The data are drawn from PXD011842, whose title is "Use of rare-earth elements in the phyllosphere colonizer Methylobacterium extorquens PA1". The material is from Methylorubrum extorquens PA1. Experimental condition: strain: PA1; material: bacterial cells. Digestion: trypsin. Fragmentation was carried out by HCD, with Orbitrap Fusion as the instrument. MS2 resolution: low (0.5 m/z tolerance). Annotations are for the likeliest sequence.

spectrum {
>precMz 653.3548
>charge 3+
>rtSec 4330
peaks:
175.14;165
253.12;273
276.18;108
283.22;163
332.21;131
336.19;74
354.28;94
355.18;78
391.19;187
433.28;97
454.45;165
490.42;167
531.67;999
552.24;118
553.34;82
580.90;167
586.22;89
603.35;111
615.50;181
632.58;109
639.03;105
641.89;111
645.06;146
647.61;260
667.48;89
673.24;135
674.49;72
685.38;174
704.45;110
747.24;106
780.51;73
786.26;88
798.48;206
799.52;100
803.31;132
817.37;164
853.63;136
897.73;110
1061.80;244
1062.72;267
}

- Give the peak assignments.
  175.14 is y1 +R | 276.18 is y2 +T | 552.24 is y4 +FE | 454.45 is y7++ +KVQ | 531.67 is y9++ +PG | 580.90 is y10++ +V | 673.24 is y12++ +AL | 803.31 is y14++ +LF | 853.63 is y15++ +T | 253.12 is b2 +DH | 354.28 is b3 +T | 685.38 is b6 +LFA | 798.48 is b7 +L | 336.19 is b3-H2O | 780.51 is b7-H2O | 647.61 is parent-H2O+++ | 799.52 is b7 isotope

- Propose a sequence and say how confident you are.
  - DHTLFALVPGKVQFETR (confidence 0.99)

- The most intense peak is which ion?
  The ion y9++ gives the peak at m/z 531.67; it corresponds to the last 9 residues (PGKVQFETR), charge 2+.

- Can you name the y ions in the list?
  y1, y2, y4, y7, y9, y10, y12, y14 and y15.